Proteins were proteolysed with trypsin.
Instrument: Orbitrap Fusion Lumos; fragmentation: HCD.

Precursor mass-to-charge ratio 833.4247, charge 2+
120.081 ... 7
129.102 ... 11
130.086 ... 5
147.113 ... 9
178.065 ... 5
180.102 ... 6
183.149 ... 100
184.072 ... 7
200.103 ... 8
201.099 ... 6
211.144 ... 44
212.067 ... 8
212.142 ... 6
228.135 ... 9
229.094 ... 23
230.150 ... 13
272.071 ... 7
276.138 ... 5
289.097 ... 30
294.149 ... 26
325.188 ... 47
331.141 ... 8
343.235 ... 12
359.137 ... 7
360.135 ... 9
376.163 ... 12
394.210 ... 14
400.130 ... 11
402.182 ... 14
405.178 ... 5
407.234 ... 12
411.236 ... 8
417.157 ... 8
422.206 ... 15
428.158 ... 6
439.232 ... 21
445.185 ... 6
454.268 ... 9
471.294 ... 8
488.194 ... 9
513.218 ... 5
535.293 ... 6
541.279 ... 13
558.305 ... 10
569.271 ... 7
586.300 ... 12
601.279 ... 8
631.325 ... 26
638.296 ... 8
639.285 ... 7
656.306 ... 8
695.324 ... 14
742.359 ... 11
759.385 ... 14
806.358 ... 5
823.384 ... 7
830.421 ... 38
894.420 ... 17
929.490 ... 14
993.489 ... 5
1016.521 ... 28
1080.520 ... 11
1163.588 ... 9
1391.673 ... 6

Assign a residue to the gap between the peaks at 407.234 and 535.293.
The observed gap, 128.059, agrees with the residue mass of glutamine (Q), 128.059.

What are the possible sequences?
1. PLNNFSVAKC(cam)QLM(ox)K: firm, 99%

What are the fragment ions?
{"y1": 147.113, "y2": 294.149, "y3": 407.234, "y4": 535.293, "y5": 695.324, "b2": 211.144, "b3": 325.188, "b4": 439.232, "b5": 586.300, "y1-H2O": 129.102, "y1-NH3": 130.086, "y2-CH4SO": 230.150, "y2-H2O": 276.138, "y3-CH4SO": 343.235, "y4-CH4SO": 471.294, "y5-CH4SO": 631.325, "b4-NH3": 422.206, "b5-NH3": 569.271, "b6-NH3": 656.306, "a2": 183.149, "a4": 411.236, "a5": 558.305, "internal NNF": 376.163, "internal C(cam)QL": 402.182, "immonium F": 120.081}

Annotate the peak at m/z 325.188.
The peak at m/z 325.188 is assigned to b3, which represents the first 3 residues (PLN), charge 1+.

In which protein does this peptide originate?
RAC-gamma serine/threonine-protein kinase (AKT3, Q9Y243), residues 50 to 63.

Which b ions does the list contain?
b2, b3, b4 and b5.

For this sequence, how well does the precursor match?
Compared with the calculated m/z (833.4262), the error amounts to -1.8 ppm.